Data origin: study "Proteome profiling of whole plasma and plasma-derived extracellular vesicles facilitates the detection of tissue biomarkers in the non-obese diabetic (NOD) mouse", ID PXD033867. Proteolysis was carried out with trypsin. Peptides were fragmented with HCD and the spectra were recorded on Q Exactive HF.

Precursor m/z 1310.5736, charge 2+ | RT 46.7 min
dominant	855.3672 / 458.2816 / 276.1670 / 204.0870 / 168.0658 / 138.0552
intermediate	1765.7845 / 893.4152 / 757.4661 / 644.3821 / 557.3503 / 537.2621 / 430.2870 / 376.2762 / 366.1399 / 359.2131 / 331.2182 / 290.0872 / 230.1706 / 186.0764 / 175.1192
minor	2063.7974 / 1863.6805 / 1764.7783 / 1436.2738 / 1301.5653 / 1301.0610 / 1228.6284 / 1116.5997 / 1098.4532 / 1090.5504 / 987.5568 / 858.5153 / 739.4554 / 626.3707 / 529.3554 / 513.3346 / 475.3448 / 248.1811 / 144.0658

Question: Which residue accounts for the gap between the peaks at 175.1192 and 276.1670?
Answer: The two peaks differ by 101.0478; this matches threonine (T), residue mass 101.0477.

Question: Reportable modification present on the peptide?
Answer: Yes. To report: a TMT 6/10/11-plex tag on the N-terminus.

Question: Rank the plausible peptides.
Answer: (tmt)-EVVSLTEECCAEGADPTCYDTR [firm, 99%]

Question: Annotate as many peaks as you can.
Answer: 175.12 -> y1+ | 276.17 -> y2+ | 855.37 -> y7+ | 1098.45 -> y10+ | 1863.68 -> y17+ | 2063.80 -> y19+ | 359.21 -> b1+ | 458.28 -> b2+ | 557.35 -> b3+ | 644.38 -> b4+ | 757.47 -> b5+ | 858.52 -> b6+ | 987.56 -> b7+ | 1116.60 -> b8+ | 1765.78 -> b15+ | 626.37 -> b4-H2O+ | 739.46 -> b5-H2O+ | 331.22 -> a1+ | 430.29 -> a2+ | 529.36 -> a3+ | 1301.57 -> precursor-H2O++ | 230.17 -> tag ion

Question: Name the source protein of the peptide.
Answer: Vitamin D-binding protein (Gc, P21614), residues 66 to 87.

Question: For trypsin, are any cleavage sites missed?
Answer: Zero missed sites.

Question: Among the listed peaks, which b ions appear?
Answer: b1, b2, b3, b4, b5, b6, b7, b8 and b15.

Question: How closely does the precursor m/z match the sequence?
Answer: theoretical_mz=1310.5744; error=-0.6 ppm.